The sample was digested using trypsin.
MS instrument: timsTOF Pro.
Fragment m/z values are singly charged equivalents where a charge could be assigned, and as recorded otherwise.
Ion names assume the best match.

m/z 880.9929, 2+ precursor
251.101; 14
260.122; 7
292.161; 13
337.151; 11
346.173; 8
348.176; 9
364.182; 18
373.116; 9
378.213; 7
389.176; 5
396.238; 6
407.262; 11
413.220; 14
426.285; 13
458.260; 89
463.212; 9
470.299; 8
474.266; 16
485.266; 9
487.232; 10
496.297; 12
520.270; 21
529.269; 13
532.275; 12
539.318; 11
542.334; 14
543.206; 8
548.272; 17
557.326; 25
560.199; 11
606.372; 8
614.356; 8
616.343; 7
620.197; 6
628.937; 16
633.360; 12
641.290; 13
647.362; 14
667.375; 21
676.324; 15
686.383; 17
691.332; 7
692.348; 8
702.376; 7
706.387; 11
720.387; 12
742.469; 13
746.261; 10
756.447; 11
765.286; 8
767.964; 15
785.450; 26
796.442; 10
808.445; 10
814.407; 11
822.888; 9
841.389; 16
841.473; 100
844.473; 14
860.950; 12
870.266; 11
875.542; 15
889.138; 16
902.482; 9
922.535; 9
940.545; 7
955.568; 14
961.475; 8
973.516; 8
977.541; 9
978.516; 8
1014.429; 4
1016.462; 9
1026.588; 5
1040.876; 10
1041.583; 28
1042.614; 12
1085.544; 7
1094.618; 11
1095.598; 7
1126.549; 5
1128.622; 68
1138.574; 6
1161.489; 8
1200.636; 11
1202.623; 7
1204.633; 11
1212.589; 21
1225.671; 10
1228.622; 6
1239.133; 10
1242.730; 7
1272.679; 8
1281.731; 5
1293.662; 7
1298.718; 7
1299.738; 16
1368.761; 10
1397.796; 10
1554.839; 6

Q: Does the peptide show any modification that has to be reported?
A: Negative.

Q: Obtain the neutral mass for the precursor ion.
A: It is 1759.971 Da, since (m/z − 1.00728) × 2 gives that value.

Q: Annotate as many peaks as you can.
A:
| m/z | ion |
|---|---|
| 251.101 | b2+ |
| 346.173 | b3-H2O+ |
| 364.182 | b3+ |
| 458.260 | y4+ |
| 520.270 | b5+ |
| 539.318 | y5-H2O+ |
| 557.326 | y5+ |
| 633.360 | b6+ |
| 667.375 | y6-H2O+ |
| 702.376 | b7-H2O+ |
| 720.387 | b7+ |
| 841.473 | y8+ |
| 902.482 | b9-H2O+ |
| 977.541 | b10+ |
| 1041.583 | y10+ |
| 1128.622 | y11+ |
| 1204.633 | b12+ |
| 1298.718 | y13+ |
| 1397.796 | y14+ |

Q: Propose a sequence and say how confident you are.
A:
  YSIVGLSSLGVQVPDVK (0.99)

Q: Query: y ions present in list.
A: y4, y5, y8, y10, y11, y13 and y14.

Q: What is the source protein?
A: Dolichyl-diphosphooligosaccharide--protein glycosyltransferase subunit 2 (Rpn2, Q9DBG6), residues 53 to 69.

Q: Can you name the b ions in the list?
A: b2, b3, b5, b6, b7, b10 and b12.